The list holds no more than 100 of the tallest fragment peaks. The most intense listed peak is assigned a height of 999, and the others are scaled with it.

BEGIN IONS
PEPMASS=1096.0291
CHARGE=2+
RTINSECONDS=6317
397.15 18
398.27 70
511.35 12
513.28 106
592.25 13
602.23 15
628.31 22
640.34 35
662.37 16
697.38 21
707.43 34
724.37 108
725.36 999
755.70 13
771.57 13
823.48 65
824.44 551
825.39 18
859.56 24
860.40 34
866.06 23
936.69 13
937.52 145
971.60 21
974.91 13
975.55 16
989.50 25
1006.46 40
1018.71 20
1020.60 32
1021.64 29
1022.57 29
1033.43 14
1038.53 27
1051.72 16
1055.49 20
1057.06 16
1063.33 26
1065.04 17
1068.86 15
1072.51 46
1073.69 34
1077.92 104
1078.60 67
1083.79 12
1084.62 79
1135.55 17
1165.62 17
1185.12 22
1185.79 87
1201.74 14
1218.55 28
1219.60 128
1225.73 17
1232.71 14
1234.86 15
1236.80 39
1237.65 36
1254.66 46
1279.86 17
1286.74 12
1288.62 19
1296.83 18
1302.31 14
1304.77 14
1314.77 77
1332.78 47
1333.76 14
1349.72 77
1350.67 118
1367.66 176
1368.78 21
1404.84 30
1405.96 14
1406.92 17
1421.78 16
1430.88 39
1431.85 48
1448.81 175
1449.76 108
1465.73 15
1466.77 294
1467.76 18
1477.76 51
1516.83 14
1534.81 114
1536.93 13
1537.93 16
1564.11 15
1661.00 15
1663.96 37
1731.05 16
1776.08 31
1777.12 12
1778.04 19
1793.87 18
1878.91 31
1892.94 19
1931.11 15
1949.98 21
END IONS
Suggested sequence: QLATNEGYETFIVPDDVGGR(+10), confident
PTMs: a heavy SILAC label on R20 | Monoisotopic mass: 2190.0468 Da | Error: -1.5 ppm | Share of listed intensity explained: 67% | Bonds covered: 14 of 19 | Precursor neutral mass: 2190.044 Da | Order not fixed by the main ion series: Q1-A3, T4-N5, G18-R20
Peak labels: 398.27 y4, 513.28 y5, 628.31 y6, 640.34 b6-NH3, 697.38 b7-NH3, 707.43 y7-H2O, 725.36 y7, 823.48 y15-H2O++, 824.44 y8, 825.39 y8 M+1, 859.56 b8-H2O, 860.40 b8-NH3, 937.52 y9, 989.50 b9-NH3, 1006.46 b9, 1084.62 y10, 1185.79 y11, 1254.66 b11, 1314.77 y12, 1349.72 b12-H2O, 1350.67 b12-NH3, 1367.66 b12, 1368.78 b12 M+1, 1448.81 b13-H2O, 1466.77 b13, 1467.76 b13 M+1, 1477.76 y13, 1534.81 y14, 1663.96 y15, 1793.87 b16, 1878.91 y17, 1892.94 b17

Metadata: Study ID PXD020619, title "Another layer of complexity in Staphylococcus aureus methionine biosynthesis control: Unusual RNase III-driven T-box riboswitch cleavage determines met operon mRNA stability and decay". Sample: Staphylococcus aureus subsp. aureus str. Newman. Cleavage enzyme: trypsin. Frag. method: CID. Fragment m/z values are accurate only to about 0.5.